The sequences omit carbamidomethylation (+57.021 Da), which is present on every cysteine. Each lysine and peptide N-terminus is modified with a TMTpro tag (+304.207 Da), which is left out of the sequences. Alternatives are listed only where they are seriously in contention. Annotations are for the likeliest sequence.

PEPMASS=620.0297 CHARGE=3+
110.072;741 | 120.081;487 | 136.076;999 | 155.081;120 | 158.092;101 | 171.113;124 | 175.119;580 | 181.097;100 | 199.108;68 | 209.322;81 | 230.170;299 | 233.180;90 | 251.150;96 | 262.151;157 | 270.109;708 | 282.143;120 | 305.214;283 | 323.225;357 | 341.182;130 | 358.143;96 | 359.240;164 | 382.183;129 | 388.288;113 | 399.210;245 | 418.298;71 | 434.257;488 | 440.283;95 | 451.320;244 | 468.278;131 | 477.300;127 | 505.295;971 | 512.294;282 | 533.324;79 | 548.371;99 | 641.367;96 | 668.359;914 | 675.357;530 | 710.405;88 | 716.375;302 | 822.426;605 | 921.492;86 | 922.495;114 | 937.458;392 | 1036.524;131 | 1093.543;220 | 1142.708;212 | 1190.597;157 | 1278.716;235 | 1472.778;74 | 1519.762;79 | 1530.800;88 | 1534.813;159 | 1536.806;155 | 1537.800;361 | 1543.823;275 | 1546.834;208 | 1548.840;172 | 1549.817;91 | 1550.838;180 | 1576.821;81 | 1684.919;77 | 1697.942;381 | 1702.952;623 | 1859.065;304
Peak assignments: {"y1": 175.119, "y3": 359.240, "y6": 716.375, "b1": 468.278, "b3": 710.405, "b4": 1142.708, "y1-NH3": 158.092, "a1": 440.283, "imm. Y": 136.076, "tag ion": 305.214}
Ranked matches:
1. YLEKPMEIAR (0.99)
Modifications: only the fixed ones | Chemical formula: C72[13C]14H142N16[15N]4O22S | Error: -0.4 ppm | Explained intensity: 18% | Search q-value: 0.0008 | Stretches of unproven order: L2-E3, P5-E7, I8-A9

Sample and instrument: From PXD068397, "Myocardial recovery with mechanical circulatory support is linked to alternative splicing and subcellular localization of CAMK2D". The origin of the sample is Homo sapiens. The digest was prepared with trypsin. Instrument for these spectra: Q Exactive HF-X. Processing: isotope clusters collapsed and converted to charge 1; other peaks left as measured.